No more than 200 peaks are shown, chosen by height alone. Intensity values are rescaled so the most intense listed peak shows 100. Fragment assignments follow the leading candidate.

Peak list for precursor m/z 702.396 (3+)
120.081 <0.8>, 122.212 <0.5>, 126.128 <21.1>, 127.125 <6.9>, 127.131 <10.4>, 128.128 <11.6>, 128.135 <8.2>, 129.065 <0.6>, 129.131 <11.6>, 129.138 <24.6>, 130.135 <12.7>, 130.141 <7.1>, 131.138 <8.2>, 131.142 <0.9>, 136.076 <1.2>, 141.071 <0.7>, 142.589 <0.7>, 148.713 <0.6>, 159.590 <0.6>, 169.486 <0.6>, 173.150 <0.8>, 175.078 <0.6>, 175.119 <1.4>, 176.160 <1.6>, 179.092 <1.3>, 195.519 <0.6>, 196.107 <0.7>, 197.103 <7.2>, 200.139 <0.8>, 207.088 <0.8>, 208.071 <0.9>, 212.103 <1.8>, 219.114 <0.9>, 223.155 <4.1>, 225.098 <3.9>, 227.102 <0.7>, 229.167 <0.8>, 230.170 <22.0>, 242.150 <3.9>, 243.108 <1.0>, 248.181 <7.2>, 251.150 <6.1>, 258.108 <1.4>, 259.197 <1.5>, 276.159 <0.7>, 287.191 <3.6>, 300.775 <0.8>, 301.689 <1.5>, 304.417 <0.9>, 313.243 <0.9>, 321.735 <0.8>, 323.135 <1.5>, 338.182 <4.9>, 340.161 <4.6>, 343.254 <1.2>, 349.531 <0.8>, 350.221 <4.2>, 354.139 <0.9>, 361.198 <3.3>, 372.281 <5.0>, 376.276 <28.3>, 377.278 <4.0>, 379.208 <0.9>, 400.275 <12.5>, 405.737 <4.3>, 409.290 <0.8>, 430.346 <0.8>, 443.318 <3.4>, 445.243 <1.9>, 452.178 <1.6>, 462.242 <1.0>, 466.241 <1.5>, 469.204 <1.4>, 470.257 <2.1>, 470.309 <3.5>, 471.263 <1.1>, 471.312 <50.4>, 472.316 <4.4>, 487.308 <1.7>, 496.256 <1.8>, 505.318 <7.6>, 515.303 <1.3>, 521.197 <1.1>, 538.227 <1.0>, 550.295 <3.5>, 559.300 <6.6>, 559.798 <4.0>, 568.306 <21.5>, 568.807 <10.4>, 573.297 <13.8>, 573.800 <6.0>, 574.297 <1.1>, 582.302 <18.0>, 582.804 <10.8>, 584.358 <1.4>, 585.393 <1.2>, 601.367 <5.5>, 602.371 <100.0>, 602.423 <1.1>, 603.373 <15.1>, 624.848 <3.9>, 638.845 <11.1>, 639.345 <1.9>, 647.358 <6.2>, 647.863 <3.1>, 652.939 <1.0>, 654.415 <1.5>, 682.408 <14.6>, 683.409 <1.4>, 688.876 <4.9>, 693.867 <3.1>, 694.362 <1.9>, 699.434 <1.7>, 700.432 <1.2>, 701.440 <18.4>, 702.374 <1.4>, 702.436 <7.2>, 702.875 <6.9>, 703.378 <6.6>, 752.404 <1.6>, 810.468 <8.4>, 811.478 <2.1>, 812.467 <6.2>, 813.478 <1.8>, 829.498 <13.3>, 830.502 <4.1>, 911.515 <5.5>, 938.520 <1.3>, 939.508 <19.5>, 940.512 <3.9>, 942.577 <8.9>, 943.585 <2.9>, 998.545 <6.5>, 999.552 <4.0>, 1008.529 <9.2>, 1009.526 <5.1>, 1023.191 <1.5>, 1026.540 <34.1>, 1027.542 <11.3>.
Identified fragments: 376.28 is y1 +K[+229.1629]; 505.32 is y2 +E; 602.37 is y3 +P; 301.69 is y3^2; 829.50 is y5 +QV; 942.58 is y6 +L; 287.19 is b1 +[+229.1629]-G; 400.28 is b2 +L; 471.31 is b3 +A; 682.41 is b5 +PN; 810.47 is b6 +Q; 939.51 is b7 +E; 1026.54 is b8 +S; 582.30 is b9^2 +H; 638.85 is b10^2 +L; 752.40 is b12^2 +QV; 487.31 is y2-H2O; 584.36 is y3-H2O; 812.47 is y5-NH3; 1008.53 is b8-H2O; 573.30 is b9-H2O^2; 693.87 is b11-H2O^2; 259.20 is a1; 372.28 is a2; 443.32 is a3; 654.42 is a5; 911.52 is a7; 998.55 is a8; 197.10 is internal-SH-CO; 207.09 is internal-SH-H2O; 212.10 is internal-PN; 223.16 is internal-HL-CO; 225.10 is internal-SH; 227.10 is internal-PE; 242.15 is internal-LQ; 243.11 is internal-NQ; 251.15 is internal-HL; 258.11 is internal-QE; 338.18 is internal-SHL; 340.16 is internal-PNQ; 354.14 is internal-ESH; 379.21 is internal-HLQ; 466.24 is internal-SHLQ; 469.20 is internal-PNQE; 230.17 is cleaved tag; 126.13 is reporter ion; 127.13 is reporter ion; 127.13 is reporter ion; 128.13 is reporter ion; 128.14 is reporter ion; 129.13 is reporter ion; 129.14 is reporter ion; 130.14 is reporter ion; 130.14 is reporter ion; 131.14 is reporter ion; 131.14 is reporter ion; 377.28 is y1 isotope; 472.32 is b3 isotope; 573.80 is b9-H2O^2 isotope; 574.30 is b9-H2O^2 2nd isotope; 582.80 is b9^2 isotope; 603.37 is y3 isotope; 639.35 is b10^2 isotope; 683.41 is b5 isotope; 811.48 is b6 isotope; 830.50 is y5 isotope; 940.51 is b7 isotope; 943.59 is y6 isotope; 999.55 is a8 isotope; 1009.53 is b8-H2O isotope; 1027.54 is b8 isotope
Ranked matches:
1. [+229.1629]-GLAPNQESHLQVPEK[+229.1629]: near certain, 99%
Theoretical neutral mass: 2104.1682 Da; Cleavages seen: 12 of 14; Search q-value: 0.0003; Source protein: Transforming acidic coiled-coil-containing protein 2 (TACC2, O95359); Position in protein: 2598-2612; Residues whose order the peaks leave open: P4-N5, Q11-V12

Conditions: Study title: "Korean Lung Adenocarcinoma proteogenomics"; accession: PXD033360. Sample organism: Homo sapiens. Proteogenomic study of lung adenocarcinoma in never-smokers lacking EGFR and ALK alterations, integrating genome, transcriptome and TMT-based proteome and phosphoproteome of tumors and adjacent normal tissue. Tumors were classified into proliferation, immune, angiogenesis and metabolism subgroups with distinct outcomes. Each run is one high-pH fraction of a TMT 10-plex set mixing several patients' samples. The sample: material: lung tissue; clinical group: never-smoker lung adenocarcinoma without EGFR or ALK alteration; extract: tryptic peptides, high-pH reversed-phase fraction, global proteome; fraction: 14. Proteins were digested with trypsin. Spectra were recorded on Q Exactive using HCD fragmentation.